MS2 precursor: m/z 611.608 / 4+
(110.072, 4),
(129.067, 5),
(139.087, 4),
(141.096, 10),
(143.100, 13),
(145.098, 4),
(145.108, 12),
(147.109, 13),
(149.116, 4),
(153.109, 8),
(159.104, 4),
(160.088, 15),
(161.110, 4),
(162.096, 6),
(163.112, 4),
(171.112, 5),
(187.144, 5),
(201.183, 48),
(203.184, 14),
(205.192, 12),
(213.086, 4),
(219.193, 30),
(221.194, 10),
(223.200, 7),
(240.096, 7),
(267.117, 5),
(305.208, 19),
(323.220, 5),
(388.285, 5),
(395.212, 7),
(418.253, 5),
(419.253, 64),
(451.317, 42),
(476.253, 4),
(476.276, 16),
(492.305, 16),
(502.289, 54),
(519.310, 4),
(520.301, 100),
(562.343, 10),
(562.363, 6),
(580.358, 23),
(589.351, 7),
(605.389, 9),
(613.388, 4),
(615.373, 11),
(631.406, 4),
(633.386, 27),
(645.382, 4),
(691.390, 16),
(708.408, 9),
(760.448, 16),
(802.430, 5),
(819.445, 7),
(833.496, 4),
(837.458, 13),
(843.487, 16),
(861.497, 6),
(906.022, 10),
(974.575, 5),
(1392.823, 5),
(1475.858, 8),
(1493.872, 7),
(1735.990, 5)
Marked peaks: 451.317 (y1 +K[iTRAQ8plex]) | 580.358 (y2 +E) | 837.458 (y4 +EQ) | 906.022 (y10^2) | 419.253 (b1 +[iTRAQ8plex]-N) | 520.301 (b2 +T) | 633.386 (b3 +L) | 1392.823 (b7) | 1493.872 (b8 +T) | 1735.990 (b10 +IE) | 562.343 (y2-H2O) | 691.390 (y3-NH3) | 819.445 (y4-H2O) | 502.289 (b2-H2O) | 615.373 (b3-H2O) | 1475.858 (b8-H2O) | 492.305 (a2) | 605.389 (a3) | 631.406 (internal PTK[iTRAQ8plex]) | 760.448 (internal PTK[iTRAQ8plex]E) | 861.497 (internal PTK[iTRAQ8plex]ET) | 974.575 (internal PTK[iTRAQ8plex]ETI)
First choice: [iTRAQ8plex]-NTLPTK[iTRAQ8plex]ETIEQEK[iTRAQ8plex]
Probability correct: 99%
Next best: nothing close
Elemental formula: C86[13C]21H183N26[15N]3O34 | Theoretical neutral mass: 2442.4098 Da | Explained intensity: 55% | Backbone bonds with an ion: 9 of 12 | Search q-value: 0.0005 | Organism: Mus musculus | Order taken from the database: P4-E7

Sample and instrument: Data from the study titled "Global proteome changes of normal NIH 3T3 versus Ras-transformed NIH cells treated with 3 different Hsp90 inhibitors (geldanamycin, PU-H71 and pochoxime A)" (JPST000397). The analysed material came from Mus musculus. Sample details: material: cultured fibroblast cells; time: 24 h treatment; medium: DMEM with 10% fetal bovine serum; mixed in run: normal NIH-3T3 and Ras-transformed NIH-3T3 cells treated with vehicle (DMSO), geldanamycin, PU-H71 or pochoxime A. Enzyme: trypsin. Source instrument: TripleTOF 5600.